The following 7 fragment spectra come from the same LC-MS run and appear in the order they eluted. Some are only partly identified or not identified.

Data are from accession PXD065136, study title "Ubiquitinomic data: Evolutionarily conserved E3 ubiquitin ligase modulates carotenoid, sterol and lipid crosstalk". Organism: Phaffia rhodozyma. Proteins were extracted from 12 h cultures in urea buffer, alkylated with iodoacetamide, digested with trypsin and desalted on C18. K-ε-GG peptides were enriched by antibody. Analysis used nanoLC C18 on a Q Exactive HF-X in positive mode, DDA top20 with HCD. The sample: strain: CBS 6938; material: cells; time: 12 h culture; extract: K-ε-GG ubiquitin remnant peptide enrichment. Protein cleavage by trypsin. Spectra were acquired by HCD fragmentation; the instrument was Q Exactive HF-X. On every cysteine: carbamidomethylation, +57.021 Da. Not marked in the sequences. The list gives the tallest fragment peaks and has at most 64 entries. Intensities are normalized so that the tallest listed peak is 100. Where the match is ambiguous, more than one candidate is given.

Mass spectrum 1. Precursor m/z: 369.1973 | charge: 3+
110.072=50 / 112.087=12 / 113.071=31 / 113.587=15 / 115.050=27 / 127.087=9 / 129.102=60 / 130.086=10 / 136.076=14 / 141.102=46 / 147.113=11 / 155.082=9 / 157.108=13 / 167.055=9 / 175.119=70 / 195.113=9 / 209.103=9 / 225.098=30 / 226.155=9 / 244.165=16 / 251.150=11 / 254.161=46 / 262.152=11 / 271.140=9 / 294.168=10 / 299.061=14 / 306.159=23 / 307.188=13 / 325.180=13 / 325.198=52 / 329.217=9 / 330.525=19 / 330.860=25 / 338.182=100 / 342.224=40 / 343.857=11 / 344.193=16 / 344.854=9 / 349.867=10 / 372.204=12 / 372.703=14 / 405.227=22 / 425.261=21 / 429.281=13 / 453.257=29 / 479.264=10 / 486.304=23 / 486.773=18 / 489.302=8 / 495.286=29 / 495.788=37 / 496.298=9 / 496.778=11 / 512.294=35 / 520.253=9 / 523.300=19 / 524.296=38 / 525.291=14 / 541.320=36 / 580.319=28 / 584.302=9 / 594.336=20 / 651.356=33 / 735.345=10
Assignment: KK(+114.04)QSDVMR
Chance of being right: 0.55
Next best: K(+114.04)KQSDVMR (0.35)
The doubt is over which residue is modified.
Peak annotations, assuming the first:
110.072=50 unknown / 112.087=12 R-NH3 immonium / 113.071=31 unknown / 113.587=15 unknown / 115.050=27 unknown / 127.087=9 unknown / 129.102=60 unknown / 130.086=10 unknown / 136.076=14 unknown / 141.102=46 unknown / 147.113=11 unknown / 155.082=9 unknown / 157.108=13 y1-H2O / 167.055=9 unknown / 175.119=70 y1 / 195.113=9 unknown / 209.103=9 unknown / 225.098=30 unknown / 226.155=9 unknown / 244.165=16 unknown / 251.150=11 unknown / 254.161=46 unknown / 262.152=11 unknown / 271.140=9 unknown / 294.168=10 unknown / 299.061=14 unknown / 306.159=23 y2 / 307.188=13 unknown / 325.180=13 unknown / 325.198=52 unknown / 329.217=9 unknown / 330.525=19 unknown / 330.860=25 unknown / 338.182=100 unknown / 342.224=40 unknown / 343.857=11 unknown / 344.193=16 unknown / 344.854=9 unknown / 349.867=10 unknown / 372.204=12 unknown / 372.703=14 unknown / 405.227=22 y3 / 425.261=21 unknown / 429.281=13 unknown / 453.257=29 unknown / 479.264=10 unknown / 486.304=23 unknown / 486.773=18 unknown / 489.302=8 unknown / 495.286=29 unknown / 495.788=37 unknown / 496.298=9 unknown / 496.778=11 unknown / 512.294=35 unknown / 520.253=9 y4 / 523.300=19 unknown / 524.296=38 unknown / 525.291=14 unknown / 541.320=36 unknown / 580.319=28 unknown / 584.302=9 unknown / 594.336=20 unknown / 651.356=33 unknown / 735.345=10 y6

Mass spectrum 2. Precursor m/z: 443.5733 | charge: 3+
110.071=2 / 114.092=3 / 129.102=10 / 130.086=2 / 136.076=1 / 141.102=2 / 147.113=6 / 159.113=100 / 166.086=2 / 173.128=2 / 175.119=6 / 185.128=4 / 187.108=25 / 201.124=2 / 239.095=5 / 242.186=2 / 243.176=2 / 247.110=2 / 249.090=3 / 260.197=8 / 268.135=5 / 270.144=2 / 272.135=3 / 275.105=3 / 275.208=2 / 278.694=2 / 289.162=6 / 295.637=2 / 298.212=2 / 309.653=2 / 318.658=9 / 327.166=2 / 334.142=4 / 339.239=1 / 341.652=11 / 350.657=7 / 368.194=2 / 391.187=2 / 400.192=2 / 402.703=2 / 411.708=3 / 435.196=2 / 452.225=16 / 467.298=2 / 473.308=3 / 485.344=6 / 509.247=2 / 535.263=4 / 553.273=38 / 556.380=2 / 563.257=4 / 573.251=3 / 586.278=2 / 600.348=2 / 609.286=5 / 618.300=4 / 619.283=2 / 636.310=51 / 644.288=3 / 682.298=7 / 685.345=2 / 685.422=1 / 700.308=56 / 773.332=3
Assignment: KADEEAEAPLKK
Chance of being right: 0.90
Peak annotations:
110.071=2 unknown / 114.092=3 unknown / 129.102=10 y1-H2O / 130.086=2 y1-NH3 / 136.076=1 unknown / 141.102=2 unknown / 147.113=6 y1 / 159.113=100 unknown / 166.086=2 unknown / 173.128=2 unknown / 175.119=6 unknown / 185.128=4 unknown / 187.108=25 unknown / 201.124=2 unknown / 239.095=5 unknown / 242.186=2 unknown / 243.176=2 y4²⁺ / 247.110=2 unknown / 249.090=3 unknown / 260.197=8 unknown / 268.135=5 unknown / 270.144=2 unknown / 272.135=3 unknown / 275.105=3 unknown / 275.208=2 y2 / 278.694=2 y5²⁺ / 289.162=6 unknown / 295.637=2 unknown / 298.212=2 unknown / 309.653=2 unknown / 318.658=9 unknown / 327.166=2 unknown / 334.142=4 unknown / 339.239=1 unknown / 341.652=11 unknown / 350.657=7 unknown / 368.194=2 unknown / 391.187=2 unknown / 400.192=2 unknown / 402.703=2 unknown / 411.708=3 unknown / 435.196=2 unknown / 452.225=16 unknown / 467.298=2 unknown / 473.308=3 unknown / 485.344=6 y4 / 509.247=2 unknown / 535.263=4 unknown / 553.273=38 unknown / 556.380=2 y5 / 563.257=4 unknown / 573.251=3 b5 / 586.278=2 unknown / 600.348=2 unknown / 609.286=5 unknown / 618.300=4 unknown / 619.283=2 unknown / 636.310=51 unknown / 644.288=3 b6 / 682.298=7 unknown / 685.345=2 unknown / 685.422=1 y6 / 700.308=56 unknown / 773.332=3 b7

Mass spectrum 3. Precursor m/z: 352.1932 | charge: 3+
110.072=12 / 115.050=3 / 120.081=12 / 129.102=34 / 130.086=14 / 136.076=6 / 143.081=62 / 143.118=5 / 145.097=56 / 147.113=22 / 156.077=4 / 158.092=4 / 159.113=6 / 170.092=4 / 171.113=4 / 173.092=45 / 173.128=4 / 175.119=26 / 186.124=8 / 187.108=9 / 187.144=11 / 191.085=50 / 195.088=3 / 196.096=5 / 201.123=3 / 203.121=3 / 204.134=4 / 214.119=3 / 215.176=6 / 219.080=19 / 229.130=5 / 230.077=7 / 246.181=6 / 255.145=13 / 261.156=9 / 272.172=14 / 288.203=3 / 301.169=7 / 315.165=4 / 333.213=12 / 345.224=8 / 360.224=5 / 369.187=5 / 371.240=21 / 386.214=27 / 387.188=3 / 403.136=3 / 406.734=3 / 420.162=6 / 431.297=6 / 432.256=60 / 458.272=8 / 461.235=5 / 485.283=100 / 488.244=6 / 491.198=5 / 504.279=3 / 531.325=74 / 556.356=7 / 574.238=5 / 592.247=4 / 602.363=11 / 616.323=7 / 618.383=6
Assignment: QNGHATLSVK
Chance of being right: 0.90
Peak annotations:
110.072=12 H immonium / 115.050=3 unknown / 120.081=12 unknown / 129.102=34 y1-H2O / 130.086=14 y1-NH3 / 136.076=6 unknown / 143.081=62 unknown / 143.118=5 unknown / 145.097=56 unknown / 147.113=22 y1 / 156.077=4 unknown / 158.092=4 unknown / 159.113=6 unknown / 170.092=4 unknown / 171.113=4 unknown / 173.092=45 unknown / 173.128=4 unknown / 175.119=26 unknown / 186.124=8 unknown / 187.108=9 unknown / 187.144=11 unknown / 191.085=50 unknown / 195.088=3 unknown / 196.096=5 unknown / 201.123=3 unknown / 203.121=3 unknown / 204.134=4 unknown / 214.119=3 unknown / 215.176=6 unknown / 219.080=19 unknown / 229.130=5 unknown / 230.077=7 unknown / 246.181=6 y2 / 255.145=13 unknown / 261.156=9 unknown / 272.172=14 unknown / 288.203=3 unknown / 301.169=7 unknown / 315.165=4 unknown / 333.213=12 y3 / 345.224=8 unknown / 360.224=5 unknown / 369.187=5 unknown / 371.240=21 unknown / 386.214=27 unknown / 387.188=3 unknown / 403.136=3 unknown / 406.734=3 y8²⁺ / 420.162=6 b4-NH3 / 431.297=6 unknown / 432.256=60 unknown / 458.272=8 unknown / 461.235=5 unknown / 485.283=100 unknown / 488.244=6 unknown / 491.198=5 b5-NH3 / 504.279=3 unknown / 531.325=74 unknown / 556.356=7 unknown / 574.238=5 unknown / 592.247=4 b6-NH3 / 602.363=11 unknown / 616.323=7 unknown / 618.383=6 y6

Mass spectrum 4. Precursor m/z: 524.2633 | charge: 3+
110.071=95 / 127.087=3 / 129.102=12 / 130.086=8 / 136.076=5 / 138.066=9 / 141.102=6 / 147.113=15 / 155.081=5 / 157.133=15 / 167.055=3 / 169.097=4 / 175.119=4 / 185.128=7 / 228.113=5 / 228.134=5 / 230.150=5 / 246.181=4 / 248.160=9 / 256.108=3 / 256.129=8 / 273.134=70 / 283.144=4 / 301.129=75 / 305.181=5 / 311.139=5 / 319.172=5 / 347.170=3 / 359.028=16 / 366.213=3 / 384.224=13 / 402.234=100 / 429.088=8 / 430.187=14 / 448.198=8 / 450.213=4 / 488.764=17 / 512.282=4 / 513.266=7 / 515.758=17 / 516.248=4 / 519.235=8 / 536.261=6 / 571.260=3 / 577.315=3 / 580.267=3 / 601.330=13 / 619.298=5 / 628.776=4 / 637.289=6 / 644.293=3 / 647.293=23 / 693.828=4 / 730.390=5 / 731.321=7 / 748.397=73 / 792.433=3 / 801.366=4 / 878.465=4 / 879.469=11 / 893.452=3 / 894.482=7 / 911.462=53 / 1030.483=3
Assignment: AIINEGK(+114.04)SGHMSGR
Chance of being right: 0.99
Peak annotations:
110.071=95 H immonium / 127.087=3 unknown / 129.102=12 unknown / 130.086=8 unknown / 136.076=5 unknown / 138.066=9 unknown / 141.102=6 unknown / 147.113=15 unknown / 155.081=5 unknown / 157.133=15 a2 / 167.055=3 unknown / 169.097=4 unknown / 175.119=4 y1 / 185.128=7 b2 / 228.113=5 unknown / 228.134=5 unknown / 230.150=5 unknown / 246.181=4 unknown / 248.160=9 unknown / 256.108=3 unknown / 256.129=8 unknown / 273.134=70 unknown / 283.144=4 unknown / 301.129=75 unknown / 305.181=5 unknown / 311.139=5 unknown / 319.172=5 y3 / 347.170=3 unknown / 359.028=16 unknown / 366.213=3 unknown / 384.224=13 unknown / 402.234=100 unknown / 429.088=8 unknown / 430.187=14 unknown / 448.198=8 unknown / 450.213=4 y4 / 488.764=17 unknown / 512.282=4 unknown / 513.266=7 unknown / 515.758=17 unknown / 516.248=4 unknown / 519.235=8 unknown / 536.261=6 unknown / 571.260=3 y10-H2O²⁺ / 577.315=3 unknown / 580.267=3 y10²⁺ / 601.330=13 unknown / 619.298=5 unknown / 628.776=4 y11-NH3²⁺ / 637.289=6 y11²⁺ / 644.293=3 y6 / 647.293=23 unknown / 693.828=4 y12²⁺ / 730.390=5 unknown / 731.321=7 y7 / 748.397=73 unknown / 792.433=3 unknown / 801.366=4 unknown / 878.465=4 unknown / 879.469=11 unknown / 893.452=3 unknown / 894.482=7 unknown / 911.462=53 unknown / 1030.483=3 y9
Likely interfering peptide: HYFAQPGTK (2+, m/z 524.76): y1 147.113, y2 248.160, b2 301.129, y3 305.181, y4 402.234, b3 448.198, b4 519.235, y6 601.330, b5 647.293, y7 748.397, b7 801.366, y8 911.462

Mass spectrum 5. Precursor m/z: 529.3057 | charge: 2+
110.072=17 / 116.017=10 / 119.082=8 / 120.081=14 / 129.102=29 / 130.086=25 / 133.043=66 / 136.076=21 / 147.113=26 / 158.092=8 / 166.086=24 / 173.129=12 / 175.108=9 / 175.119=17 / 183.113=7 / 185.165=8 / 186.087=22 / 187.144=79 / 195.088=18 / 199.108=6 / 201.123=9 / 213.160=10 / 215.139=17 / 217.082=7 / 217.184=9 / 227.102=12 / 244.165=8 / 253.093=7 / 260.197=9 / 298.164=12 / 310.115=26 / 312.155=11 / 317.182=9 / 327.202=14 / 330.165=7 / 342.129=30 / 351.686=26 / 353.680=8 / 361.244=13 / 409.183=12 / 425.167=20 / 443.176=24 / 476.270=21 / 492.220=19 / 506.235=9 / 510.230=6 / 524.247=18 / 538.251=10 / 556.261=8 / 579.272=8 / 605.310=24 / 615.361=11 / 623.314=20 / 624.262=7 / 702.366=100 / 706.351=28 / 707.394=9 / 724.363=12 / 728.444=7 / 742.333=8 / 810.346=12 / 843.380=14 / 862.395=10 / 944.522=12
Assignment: ISELGWKPK
Chance of being right: 0.90
Peak annotations:
110.072=17 unknown / 116.017=10 unknown / 119.082=8 unknown / 120.081=14 unknown / 129.102=29 y1-H2O / 130.086=25 y1-NH3 / 133.043=66 unknown / 136.076=21 unknown / 147.113=26 y1 / 158.092=8 unknown / 166.086=24 unknown / 173.129=12 a2 / 175.108=9 unknown / 175.119=17 unknown / 183.113=7 b2-H2O / 185.165=8 unknown / 186.087=22 unknown / 187.144=79 unknown / 195.088=18 unknown / 199.108=6 unknown / 201.123=9 b2 / 213.160=10 unknown / 215.139=17 unknown / 217.082=7 unknown / 217.184=9 unknown / 227.102=12 unknown / 244.165=8 y2 / 253.093=7 unknown / 260.197=9 unknown / 298.164=12 unknown / 310.115=26 unknown / 312.155=11 b3-H2O / 317.182=9 unknown / 327.202=14 unknown / 330.165=7 b3 / 342.129=30 unknown / 351.686=26 unknown / 353.680=8 unknown / 361.244=13 unknown / 409.183=12 unknown / 425.167=20 unknown / 443.176=24 unknown / 476.270=21 unknown / 492.220=19 unknown / 506.235=9 unknown / 510.230=6 unknown / 524.247=18 unknown / 538.251=10 unknown / 556.261=8 unknown / 579.272=8 unknown / 605.310=24 unknown / 615.361=11 y5 / 623.314=20 unknown / 624.262=7 unknown / 702.366=100 unknown / 706.351=28 unknown / 707.394=9 unknown / 724.363=12 unknown / 728.444=7 y6 / 742.333=8 unknown / 810.346=12 unknown / 843.380=14 unknown / 862.395=10 unknown / 944.522=12 y8
Likely interfering peptide: TIGHDVTCPEDTIK (3+, m/z 529.26): b2 215.139, y2 260.197, y3 361.244, y4 476.270, b5 524.247, y5 605.310, b6 623.314, y6 702.366, b7 724.363, y7 862.395

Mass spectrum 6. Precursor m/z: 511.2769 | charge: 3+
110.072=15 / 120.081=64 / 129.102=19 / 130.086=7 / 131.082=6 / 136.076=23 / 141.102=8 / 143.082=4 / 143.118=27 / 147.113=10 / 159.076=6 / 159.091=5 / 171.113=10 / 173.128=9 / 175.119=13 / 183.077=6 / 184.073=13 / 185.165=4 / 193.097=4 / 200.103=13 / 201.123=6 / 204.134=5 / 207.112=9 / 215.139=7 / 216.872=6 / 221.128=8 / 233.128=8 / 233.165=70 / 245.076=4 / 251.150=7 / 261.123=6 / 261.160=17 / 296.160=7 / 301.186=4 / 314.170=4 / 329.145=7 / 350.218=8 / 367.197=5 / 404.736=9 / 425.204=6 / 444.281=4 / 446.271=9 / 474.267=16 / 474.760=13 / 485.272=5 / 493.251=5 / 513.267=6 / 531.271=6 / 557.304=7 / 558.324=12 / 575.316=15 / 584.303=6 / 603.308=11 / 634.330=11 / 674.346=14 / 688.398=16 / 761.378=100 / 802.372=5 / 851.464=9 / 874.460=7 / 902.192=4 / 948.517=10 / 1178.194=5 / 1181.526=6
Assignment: AQEIAAPYIEK(+114.04)GK
Chance of being right: 0.99
Peak annotations:
110.072=15 unknown / 120.081=64 unknown / 129.102=19 y1-H2O / 130.086=7 y1-NH3 / 131.082=6 unknown / 136.076=23 Y immonium / 141.102=8 unknown / 143.082=4 unknown / 143.118=27 unknown / 147.113=10 y1 / 159.076=6 unknown / 159.091=5 unknown / 171.113=10 unknown / 173.128=9 unknown / 175.119=13 unknown / 183.077=6 b2-NH3 / 184.073=13 unknown / 185.165=4 unknown / 193.097=4 unknown / 200.103=13 b2 / 201.123=6 unknown / 204.134=5 y2 / 207.112=9 unknown / 215.139=7 unknown / 216.872=6 unknown / 221.128=8 unknown / 233.128=8 unknown / 233.165=70 unknown / 245.076=4 unknown / 251.150=7 unknown / 261.123=6 unknown / 261.160=17 unknown / 296.160=7 int. EIA-H2O / 301.186=4 unknown / 314.170=4 int. EIA / 329.145=7 b3 / 350.218=8 unknown / 367.197=5 unknown / 404.736=9 unknown / 425.204=6 b4-NH3 / 444.281=4 unknown / 446.271=9 y3 / 474.267=16 unknown / 474.760=13 y7²⁺ / 485.272=5 a5 / 493.251=5 unknown / 513.267=6 b5 / 531.271=6 unknown / 557.304=7 y4-H2O / 558.324=12 unknown / 575.316=15 y4 / 584.303=6 b6 / 603.308=11 unknown / 634.330=11 unknown / 674.346=14 unknown / 688.398=16 y5 / 761.378=100 unknown / 802.372=5 unknown / 851.464=9 y6 / 874.460=7 unknown / 902.192=4 unknown / 948.517=10 y7 / 1178.194=5 unknown / 1181.526=6 unknown

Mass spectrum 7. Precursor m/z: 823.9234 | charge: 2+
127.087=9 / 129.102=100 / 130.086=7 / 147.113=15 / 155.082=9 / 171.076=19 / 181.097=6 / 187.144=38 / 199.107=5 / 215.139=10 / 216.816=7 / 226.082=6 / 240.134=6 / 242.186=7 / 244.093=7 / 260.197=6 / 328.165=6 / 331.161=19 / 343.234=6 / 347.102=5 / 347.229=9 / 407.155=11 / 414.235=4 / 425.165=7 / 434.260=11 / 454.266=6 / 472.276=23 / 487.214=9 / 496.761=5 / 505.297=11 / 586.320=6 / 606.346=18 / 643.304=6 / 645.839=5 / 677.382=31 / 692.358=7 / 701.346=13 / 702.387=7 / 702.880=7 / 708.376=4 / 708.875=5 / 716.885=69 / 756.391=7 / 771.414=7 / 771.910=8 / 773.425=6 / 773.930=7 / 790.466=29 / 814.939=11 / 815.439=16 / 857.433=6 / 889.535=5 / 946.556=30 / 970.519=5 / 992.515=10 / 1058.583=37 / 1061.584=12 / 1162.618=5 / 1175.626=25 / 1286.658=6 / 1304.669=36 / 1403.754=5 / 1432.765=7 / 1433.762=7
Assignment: QDPTFPAVVSEK(+114.04)SK
Chance of being right: 0.90
Peak annotations:
127.087=9 unknown / 129.102=100 y1-H2O / 130.086=7 y1-NH3 / 147.113=15 y1 / 155.082=9 unknown / 171.076=19 unknown / 181.097=6 unknown / 187.144=38 unknown / 199.107=5 unknown / 215.139=10 unknown / 216.816=7 unknown / 226.082=6 b2-H2O / 240.134=6 unknown / 242.186=7 unknown / 244.093=7 b2 / 260.197=6 unknown / 328.165=6 unknown / 331.161=19 unknown / 343.234=6 unknown / 347.102=5 unknown / 347.229=9 unknown / 407.155=11 unknown / 414.235=4 unknown / 425.165=7 b4-NH3 / 434.260=11 unknown / 454.266=6 unknown / 472.276=23 unknown / 487.214=9 unknown / 496.761=5 unknown / 505.297=11 unknown / 586.320=6 unknown / 606.346=18 unknown / 643.304=6 unknown / 645.839=5 unknown / 677.382=31 unknown / 692.358=7 y5 / 701.346=13 unknown / 702.387=7 unknown / 702.880=7 unknown / 708.376=4 unknown / 708.875=5 unknown / 716.885=69 unknown / 756.391=7 unknown / 771.414=7 unknown / 771.910=8 unknown / 773.425=6 unknown / 773.930=7 unknown / 790.466=29 unknown / 814.939=11 unknown / 815.439=16 unknown / 857.433=6 unknown / 889.535=5 unknown / 946.556=30 unknown / 970.519=5 unknown / 992.515=10 unknown / 1058.583=37 y9 / 1061.584=12 unknown / 1162.618=5 unknown / 1175.626=25 unknown / 1286.658=6 unknown / 1304.669=36 unknown / 1403.754=5 y12 / 1432.765=7 unknown / 1433.762=7 unknown
Likely interfering peptide: TLKENDGVIATASSLK (2+, m/z 823.95): b2 215.139, y2 260.197, b3 343.234, y3 347.229, y4 434.260, b4 472.276, y5 505.297, b5 586.320, y6 606.346, y7 677.382, b6 701.346, y8 790.466, b8 857.433, y9 889.535, y10 946.556, b9 970.519, y11 1061.584, y12 1175.626, y13 1304.669, y14 1432.765